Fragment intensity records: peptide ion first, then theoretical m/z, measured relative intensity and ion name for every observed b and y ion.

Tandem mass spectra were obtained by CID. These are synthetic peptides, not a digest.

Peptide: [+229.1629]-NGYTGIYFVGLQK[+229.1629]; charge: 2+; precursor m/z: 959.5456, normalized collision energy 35
344.213 12 b1
376.276 35 y1
401.235 14 b2
504.334 27 y2
564.298 37 b3
617.418 14 y3
627.376 1 y9^2
665.346 27 b4
674.440 100 y4
722.367 48 b5
773.508 48 y5
787.943 2 y12^2
835.451 77 b6
920.577 56 y6
998.514 55 b7
1083.640 96 y7
1145.583 60 b8
1196.724 13 y8
1244.651 59 b9
1253.745 41 y9
1301.673 19 b10
1354.793 42 y10
1414.757 20 b11
1517.857 7 y11
1542.815 18 b12
1574.878 12 y12

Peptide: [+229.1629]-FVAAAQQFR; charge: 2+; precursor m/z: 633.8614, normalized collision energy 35
322.187 4 y2
377.239 51 b1
396.212 1 y7^2
450.246 7 y3
476.307 48 b2
547.344 46 b3
578.305 19 y4
618.381 86 b4
649.342 13 y5
689.418 49 b5
720.379 30 y6
791.416 100 y7
817.477 36 b6
890.484 96 y8
945.536 39 b7
1092.604 21 b8

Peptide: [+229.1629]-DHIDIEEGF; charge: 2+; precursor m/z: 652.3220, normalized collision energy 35
223.108 5 y2
345.197 4 b1
352.150 6 y3
355.687 21 b4^2
412.229 25 b5^2
476.750 90 b6^2
481.193 7 y4
482.256 9 b2
541.272 100 b7^2
569.783 97 b8^2
594.277 6 y5
595.340 24 b3
709.304 3 y6
710.367 23 b4
822.388 3 y7
823.451 47 b5
952.494 44 b6
959.447 2 y8
1081.536 4 b7
1138.558 2 b8

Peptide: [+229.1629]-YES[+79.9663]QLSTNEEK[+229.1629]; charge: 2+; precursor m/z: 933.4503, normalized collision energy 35
376.276 95 y1
393.234 28 b1
505.318 60 y2
522.276 93 b2
525.287 3 y7^2
589.317 2 y8^2
634.361 30 y3
672.816 8 y9^2
689.274 8 b3
737.337 20 y10^2
748.404 50 y4
817.333 15 b4
849.452 73 y5
936.484 17 y6
1017.449 5 b6
1049.568 72 y7
1118.497 12 b7
1177.626 100 y8
1232.540 15 b8
1344.625 43 y9
1361.582 12 b9
1473.667 3 y10
1490.625 30 b10

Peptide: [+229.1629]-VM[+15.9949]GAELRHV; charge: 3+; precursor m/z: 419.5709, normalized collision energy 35
255.145 6 y2
262.669 65 y4^2
327.190 18 y5^2
329.239 18 b1
362.709 6 y6^2
391.219 6 y7^2
411.246 24 y3
476.274 12 b2
501.784 41 b7^2
524.330 59 y4
533.295 82 b3
570.313 100 b8^2
604.333 24 b4
653.373 65 y5
733.375 24 b5

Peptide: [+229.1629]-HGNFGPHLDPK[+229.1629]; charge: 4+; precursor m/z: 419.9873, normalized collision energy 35
184.118 2 b1^2
237.168 15 y2^2
269.650 7 b3^2
294.681 1 y3^2
326.170 12 b7^3
343.185 3 b4^2
363.865 6 b8^3
367.229 4 b1
371.695 4 b5^2
376.276 8 y1
380.552 2 y8^3
402.207 100 b9^3
468.279 5 y6^2
473.328 44 y2
488.751 23 b7^2
496.790 7 y7^2
538.294 2 b3
545.293 2 b8^2
570.324 9 y8^2
588.355 6 y3
602.807 11 b9^2
627.346 1 y9^2
742.383 1 b5

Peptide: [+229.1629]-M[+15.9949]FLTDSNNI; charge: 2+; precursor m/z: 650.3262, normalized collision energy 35
246.145 15 y2
360.188 7 y3
377.206 22 b1
447.220 15 y4
524.274 19 b2
562.247 56 y5
637.358 100 b3
663.294 26 y6
738.406 74 b4
776.378 7 y7
853.433 44 b5
923.447 11 y8
940.465 30 b6
1054.508 44 b7
1168.551 11 b8

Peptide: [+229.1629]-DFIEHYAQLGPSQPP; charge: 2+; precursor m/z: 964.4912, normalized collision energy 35
345.197 8 b1
492.266 9 b2
525.267 2 y5
553.279 2 b7^2
582.288 4 y6
605.350 18 b3
617.309 6 b8^2
662.320 2 y12^2
673.851 4 b9^2
695.372 4 y7
702.361 14 b10^2
718.862 3 y13^2
734.392 100 b4
750.888 6 b11^2
792.396 6 y14^2
794.404 7 b12^2
823.431 3 y8
858.433 92 b13^2
871.451 12 b5
894.468 2 y9
906.960 42 b14^2
1034.514 8 b6
1057.531 2 y10
1105.552 11 b7
1194.590 3 y11
1233.610 11 b8
1323.633 1 y12
1346.694 20 b9
1403.716 9 b10
1583.785 3 y14
1587.800 1 b12
1715.859 17 b13

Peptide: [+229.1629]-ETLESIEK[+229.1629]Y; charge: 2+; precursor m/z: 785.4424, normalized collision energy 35
359.213 14 b1
460.260 14 b2
539.339 28 y2
555.816 3 y7^2
573.345 12 b3
606.340 7 y8^2
668.382 17 y3
694.906 100 b8^2
702.387 31 b4
789.419 7 b5
868.498 31 y5
902.503 9 b6
997.540 16 y6
1031.546 22 b7
1110.624 10 y7
1211.672 17 y8

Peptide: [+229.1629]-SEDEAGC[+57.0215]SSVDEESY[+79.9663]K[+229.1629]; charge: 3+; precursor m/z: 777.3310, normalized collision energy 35
310.156 1 y2^2
353.672 3 y3^2
376.276 27 y1
418.194 10 y4^2
446.245 4 b2
482.715 2 y5^2
540.228 8 y6^2
561.272 8 b3
589.763 17 y7^2
619.305 30 y2
633.279 12 y8^2
676.795 12 y9^2
690.314 13 b4
706.337 54 y3
756.810 100 y10^2
761.352 42 b5
785.321 1 y11^2
818.373 9 b6
820.839 5 y12^2
835.380 9 y4
942.874 4 y14^2
964.423 4 y5
978.404 20 b7
1007.395 2 y15^2
1065.436 11 b8
1079.450 23 y6
1152.468 6 b9
1178.518 1 y7
1251.536 19 b10
1366.563 5 b11
1495.606 3 b12
1624.648 1 b13

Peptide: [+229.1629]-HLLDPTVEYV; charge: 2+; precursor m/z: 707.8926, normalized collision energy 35
281.150 7 y2
367.229 4 b1
410.192 4 y3
453.766 2 b6^2
480.313 6 b2
503.300 10 b7^2
509.261 1 y4
567.821 77 b8^2
593.397 12 b3
610.308 1 y5
649.353 100 b9^2
822.388 3 y7
906.525 5 b6
1005.593 25 b7
1134.636 17 b8

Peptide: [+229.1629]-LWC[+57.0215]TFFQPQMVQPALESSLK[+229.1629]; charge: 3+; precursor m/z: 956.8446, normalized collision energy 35
343.254 1 b1
376.276 31 y1
488.797 2 y7^2
489.360 21 y2
529.334 4 b2
537.324 23 y8^2
576.392 13 y3
601.353 9 y9^2
650.887 1 y10^2
663.424 26 y4
689.364 2 b3
716.408 3 y11^2
790.412 4 b4
792.466 20 y5
828.963 59 y13^2
892.993 14 y14^2
905.551 11 y6
937.480 17 b5
976.588 4 y7
1040.061 3 y16^2
1073.640 99 y8
1084.549 17 b6
1201.699 32 y9
1212.607 100 b7
1263.640 4 y19^2
1300.767 7 y10
1431.808 1 y11
1437.719 4 b9
1568.759 3 b10
1656.919 2 y13
1667.828 13 b11
1795.886 17 b12

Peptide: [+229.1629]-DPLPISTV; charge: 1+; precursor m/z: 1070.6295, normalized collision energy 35
345.197 28 b1
442.250 12 b2
516.303 36 y5
555.334 100 b3
629.387 2 y6
652.387 12 b4
726.440 42 y7
765.471 86 b5
852.503 37 b6
953.551 93 b7